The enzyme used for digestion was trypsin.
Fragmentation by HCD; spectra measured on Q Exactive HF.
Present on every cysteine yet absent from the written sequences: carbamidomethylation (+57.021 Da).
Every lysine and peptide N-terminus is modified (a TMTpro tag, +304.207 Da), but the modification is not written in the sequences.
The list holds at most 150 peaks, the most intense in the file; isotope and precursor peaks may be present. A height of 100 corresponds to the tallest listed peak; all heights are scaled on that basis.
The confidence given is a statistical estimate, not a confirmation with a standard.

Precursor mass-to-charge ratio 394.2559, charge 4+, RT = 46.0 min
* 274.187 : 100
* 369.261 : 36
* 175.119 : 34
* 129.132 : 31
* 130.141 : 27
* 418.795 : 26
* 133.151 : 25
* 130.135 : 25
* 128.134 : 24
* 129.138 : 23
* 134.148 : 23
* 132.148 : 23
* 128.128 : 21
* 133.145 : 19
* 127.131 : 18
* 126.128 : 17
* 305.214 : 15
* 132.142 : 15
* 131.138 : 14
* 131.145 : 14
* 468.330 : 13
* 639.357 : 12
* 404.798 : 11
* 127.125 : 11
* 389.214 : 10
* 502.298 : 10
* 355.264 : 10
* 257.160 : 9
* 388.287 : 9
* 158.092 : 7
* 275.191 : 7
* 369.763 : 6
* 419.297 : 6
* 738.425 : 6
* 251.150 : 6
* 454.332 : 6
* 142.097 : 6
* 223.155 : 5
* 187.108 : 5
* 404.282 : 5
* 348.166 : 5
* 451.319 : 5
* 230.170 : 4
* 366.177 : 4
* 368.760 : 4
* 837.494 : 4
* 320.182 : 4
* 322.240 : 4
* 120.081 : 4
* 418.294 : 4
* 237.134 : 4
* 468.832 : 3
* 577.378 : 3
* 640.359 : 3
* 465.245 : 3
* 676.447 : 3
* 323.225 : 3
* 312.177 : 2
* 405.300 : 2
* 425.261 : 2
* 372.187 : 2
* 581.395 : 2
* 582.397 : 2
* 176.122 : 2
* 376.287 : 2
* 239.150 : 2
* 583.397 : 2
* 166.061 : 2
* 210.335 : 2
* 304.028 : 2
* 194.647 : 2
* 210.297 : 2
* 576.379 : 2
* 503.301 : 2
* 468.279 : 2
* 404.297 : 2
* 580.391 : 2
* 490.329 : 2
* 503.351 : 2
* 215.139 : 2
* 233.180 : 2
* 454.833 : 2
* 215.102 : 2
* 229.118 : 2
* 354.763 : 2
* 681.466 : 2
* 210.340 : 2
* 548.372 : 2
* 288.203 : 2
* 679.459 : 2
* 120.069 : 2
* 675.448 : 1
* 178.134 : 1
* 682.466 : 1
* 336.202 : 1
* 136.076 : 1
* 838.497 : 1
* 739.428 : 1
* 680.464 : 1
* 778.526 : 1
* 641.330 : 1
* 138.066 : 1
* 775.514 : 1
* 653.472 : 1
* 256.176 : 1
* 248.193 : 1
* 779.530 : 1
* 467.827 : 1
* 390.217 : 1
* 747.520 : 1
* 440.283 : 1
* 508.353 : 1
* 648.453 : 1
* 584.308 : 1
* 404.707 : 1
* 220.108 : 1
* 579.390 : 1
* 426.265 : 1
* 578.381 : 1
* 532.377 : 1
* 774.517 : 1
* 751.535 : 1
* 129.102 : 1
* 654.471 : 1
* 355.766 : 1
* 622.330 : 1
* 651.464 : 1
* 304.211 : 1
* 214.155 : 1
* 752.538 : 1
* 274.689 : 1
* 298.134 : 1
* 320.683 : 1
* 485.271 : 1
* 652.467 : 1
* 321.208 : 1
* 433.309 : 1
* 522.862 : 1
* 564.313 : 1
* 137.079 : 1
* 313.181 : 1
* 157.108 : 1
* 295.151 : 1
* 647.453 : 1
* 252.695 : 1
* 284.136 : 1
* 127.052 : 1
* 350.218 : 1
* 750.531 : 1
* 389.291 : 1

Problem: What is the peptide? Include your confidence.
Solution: KVVHLDVR (confident)

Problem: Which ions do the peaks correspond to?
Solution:
| m/z | ion |
|---|---|
| 175.119 | y(1)+ |
| 274.187 | y(2)+ |
| 389.214 | y(3)+ |
| 502.298 | y(4)+ |
| 639.357 | y(5)+ |
| 320.182 | y(5)++ |
| 738.425 | y(6)+ |
| 837.494 | y(7)+ |
| 369.261 | b(1)++ |
| 418.795 | b(2)++ |
| 468.330 | b(3)++ |
| 157.108 | y(1)-H2O+ |
| 158.092 | y(1)-NH3+ |
| 256.176 | y(2)-H2O+ |
| 257.160 | y(2)-NH3+ |
| 372.187 | y(3)-NH3+ |
| 485.271 | y(4)-NH3+ |
| 622.330 | y(5)-NH3+ |
| 187.108 | int. DV-CO |
| 215.102 | int. DV |
| 223.155 | int. HL-CO |
| 229.118 | int. LD |
| 237.134 | int. VH |
| 251.150 | int. HL |
| 336.202 | int. VVH |
| 350.218 | int. VHL |
| 366.177 | int. HLD |
| 465.245 | int. VHLD |
| 305.214 | intact tag |
| 126.128 | reporter |
| 127.125 | reporter |
| 127.131 | reporter |
| 128.128 | reporter |
| 128.134 | reporter |
| 129.132 | reporter |
| 129.138 | reporter |
| 130.135 | reporter |
| 130.141 | reporter |
| 131.138 | reporter |
| 131.145 | reporter |
| 132.142 | reporter |
| 132.148 | reporter |
| 133.145 | reporter |
| 133.151 | reporter |
| 134.148 | reporter |
| 176.122 | y(1)+ isotope |
| 275.191 | y(2)+ isotope |
| 320.683 | y(5)++ isotope |
| 369.763 | b(1)++ isotope |
| 390.217 | y(3)+ isotope |
| 419.297 | b(2)++ isotope |
| 468.832 | b(3)++ isotope |
| 503.301 | y(4)+ isotope |
| 640.359 | y(5)+ isotope |
| 739.428 | y(6)+ isotope |
| 838.497 | y(7)+ isotope |

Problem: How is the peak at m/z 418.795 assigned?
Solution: Identity of m/z 418.795: b(2)++ - the first 2 residues (KV), charge 2+.

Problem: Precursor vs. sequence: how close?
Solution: From the calculated m/z, 394.2563, an error of -1.0 ppm follows.

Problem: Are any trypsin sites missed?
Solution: 1 (after K1).

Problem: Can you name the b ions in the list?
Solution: b1, b2 and b3.